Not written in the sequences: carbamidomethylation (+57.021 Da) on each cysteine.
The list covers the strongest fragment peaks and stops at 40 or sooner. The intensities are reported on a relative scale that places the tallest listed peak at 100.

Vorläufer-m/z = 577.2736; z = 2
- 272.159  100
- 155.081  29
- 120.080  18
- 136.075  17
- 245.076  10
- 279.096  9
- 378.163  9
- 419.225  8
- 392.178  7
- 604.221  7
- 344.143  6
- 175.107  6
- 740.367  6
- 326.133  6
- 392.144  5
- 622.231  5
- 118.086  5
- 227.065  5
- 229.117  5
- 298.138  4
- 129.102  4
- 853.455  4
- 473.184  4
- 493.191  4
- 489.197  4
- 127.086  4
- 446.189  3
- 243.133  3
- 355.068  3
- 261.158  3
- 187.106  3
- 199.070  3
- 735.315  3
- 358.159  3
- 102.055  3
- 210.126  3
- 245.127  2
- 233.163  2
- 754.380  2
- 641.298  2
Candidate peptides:
#1 EDVYDLFPGV (prob. 0.99)
Mods: none | Elemental formula: C54H76N10O18 | Precursor error: -1.1 ppm | Intensity explained: 84% | Cleavages seen: 7 of 9 | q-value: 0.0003 | Precursor neutral mass: 1152.533 Da | Cleavage: one end was not made by the enzyme
What each peak is: 102.055 -> a1+, 118.086 -> y1+, 120.080 -> immonium F, 127.086 -> int. PG-CO, 136.075 -> immonium Y, 155.081 -> int. PG, 175.107 -> y2+, 227.065 -> b2-H2O+, 229.117 -> int. DL, 233.163 -> int. LF-CO, 245.076 -> b2+, 245.127 -> int. FP, 261.158 -> int. LF, 272.159 -> y3+, 279.096 -> int. YD, 326.133 -> b3-H2O+, 344.143 -> b3+, 378.163 -> int. DVY, 392.178 -> int. YDL, 419.225 -> y4+, 489.197 -> b4-H2O+, 493.191 -> int. DVYD, 604.221 -> b5-H2O+, 622.231 -> b5+, 735.315 -> b6+

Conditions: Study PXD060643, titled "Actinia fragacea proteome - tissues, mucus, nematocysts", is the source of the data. Sample from Actinia fragacea. Proteins were subjected to digestion with trypsin. Run on Q Exactive HF, fragmented with HCD.